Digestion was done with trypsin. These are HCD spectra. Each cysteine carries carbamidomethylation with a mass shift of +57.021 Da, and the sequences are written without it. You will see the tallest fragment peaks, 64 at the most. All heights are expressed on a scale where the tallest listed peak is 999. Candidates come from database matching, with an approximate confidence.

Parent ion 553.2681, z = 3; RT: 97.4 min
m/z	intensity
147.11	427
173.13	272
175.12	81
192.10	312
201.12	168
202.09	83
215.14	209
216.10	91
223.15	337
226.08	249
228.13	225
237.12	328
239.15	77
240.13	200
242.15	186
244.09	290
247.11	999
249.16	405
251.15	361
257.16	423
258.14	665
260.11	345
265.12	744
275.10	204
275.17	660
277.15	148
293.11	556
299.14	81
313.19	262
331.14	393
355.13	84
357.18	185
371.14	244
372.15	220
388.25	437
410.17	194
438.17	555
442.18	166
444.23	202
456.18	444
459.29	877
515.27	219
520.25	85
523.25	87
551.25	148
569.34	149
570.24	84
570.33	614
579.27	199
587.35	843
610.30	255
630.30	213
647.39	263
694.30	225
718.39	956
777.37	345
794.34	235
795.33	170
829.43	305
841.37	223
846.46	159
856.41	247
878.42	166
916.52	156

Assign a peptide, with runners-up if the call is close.
1) EYYLNEQMQAIQK: 99%

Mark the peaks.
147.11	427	y1+
173.13	272	none
175.12	81	none
192.10	312	none
201.12	168	none
202.09	83	none
215.14	209	none
216.10	91	internal-NE-CO
223.15	337	none
226.08	249	internal-NE-H2O
228.13	225	internal-LN
237.12	328	none
239.15	77	none
240.13	200	none
242.15	186	internal-IQ
244.09	290	internal-NE
247.11	999	none
249.16	405	internal-YL-CO
251.15	361	none
257.16	423	y2-H2O+
258.14	665	y2-NH3+
260.11	345	internal-QM
265.12	744	a2+
275.10	204	b2-H2O+
275.17	660	y2+
277.15	148	internal-YL
293.11	556	b2+
299.14	81	none
313.19	262	internal-QAI
331.14	393	internal-MQA
355.13	84	none
357.18	185	internal-LNE
371.14	244	none
372.15	220	internal-NEQ
388.25	437	y3+
410.17	194	none
438.17	555	b3-H2O+
442.18	166	none
444.23	202	none
456.18	444	b3+
459.29	877	y4+
515.27	219	none
520.25	85	none
523.25	87	none
551.25	148	b4-H2O+
569.34	149	none
570.24	84	none
570.33	614	y5-NH3+
579.27	199	none
587.35	843	y5+
610.30	255	none
630.30	213	none
647.39	263	none
694.30	225	none
718.39	956	y6+
777.37	345	none
794.34	235	none
795.33	170	none
829.43	305	y7-NH3+
841.37	223	none
846.46	159	none
856.41	247	none
878.42	166	none
916.52	156	none

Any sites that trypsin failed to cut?
No site was missed.

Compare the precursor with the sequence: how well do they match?
m/z calculated: 553.2679. Resulting error: +0.4 ppm.